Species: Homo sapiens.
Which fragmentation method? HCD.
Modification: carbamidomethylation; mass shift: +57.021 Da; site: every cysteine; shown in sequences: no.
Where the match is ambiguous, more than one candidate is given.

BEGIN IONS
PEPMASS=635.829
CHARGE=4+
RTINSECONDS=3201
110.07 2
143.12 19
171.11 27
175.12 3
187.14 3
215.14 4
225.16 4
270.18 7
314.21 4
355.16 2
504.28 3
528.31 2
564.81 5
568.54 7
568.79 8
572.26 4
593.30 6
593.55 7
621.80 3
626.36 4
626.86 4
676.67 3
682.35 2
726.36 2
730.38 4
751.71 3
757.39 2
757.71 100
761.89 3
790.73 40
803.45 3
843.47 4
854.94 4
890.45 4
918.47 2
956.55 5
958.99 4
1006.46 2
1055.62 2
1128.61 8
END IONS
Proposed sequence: AVVPEQHASVAGQ[Deamidated]HPLDWLLTDR (0.99)
Mods: deamidation on Q13
Calculated monoisotopic mass: 2539.2819 Da
Share of listed intensity explained: 84%
Backbone bonds with an ion: 13 of 22
Protein: BMP/retinoic acid-inducible neural-specific protein 2 (BRINP2, Q9C0B6)
Residues the ladder does not order: A1-V2, P4-E5, S9-V10, G12-H14, P15-L16, W18-L19, L20-D22
Assigned peaks: 110.07 [H immonium] | 143.12 [a2] | 171.11 [b2] | 175.12 [y1] | 187.14 [int. LT-CO] | 215.14 [int. LT] | 270.18 [b3] | 355.16 [int. PEQ] | 504.28 [y4] | 564.81 [y9(2+)] | 568.54 [y20(4+)] | 568.79 [y20(4+) 13C] | 593.30 [y21(4+)] | 593.55 [y21(4+) 13C] | 682.35 [y18(3+)] | 726.36 [y12(2+)] | 757.71 [y20(3+)] | 761.89 [y13(2+)] | 790.73 [y21(3+)] | 803.45 [y6] | 854.94 [y15(2+)] | 890.45 [y16(2+)] | 918.47 [y7] | 958.99 [y17(2+)] | 1128.61 [y9]